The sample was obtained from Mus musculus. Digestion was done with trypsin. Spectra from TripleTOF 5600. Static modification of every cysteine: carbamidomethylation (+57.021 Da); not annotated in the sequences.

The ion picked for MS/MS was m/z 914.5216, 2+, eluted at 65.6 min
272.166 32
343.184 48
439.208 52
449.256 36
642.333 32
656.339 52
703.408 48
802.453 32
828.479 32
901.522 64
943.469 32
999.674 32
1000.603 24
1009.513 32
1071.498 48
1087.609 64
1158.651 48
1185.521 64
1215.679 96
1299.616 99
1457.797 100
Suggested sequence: SLAVLEGASVVVGTDGLIK (confidence 90%)
Precursor error: -3.7 ppm; Share of listed intensity explained: 48%; Bond coverage: 9 of 18; Taxon: Mus musculus; Measured neutral mass: 1827.029 Da
Peak labels: {"b3": 272.17, "y7": 703.41, "y8": 802.45, "y9": 901.52, "y10": 1000.60, "y11": 1087.61, "y12": 1158.65, "y13": 1215.68, "y15": 1457.80}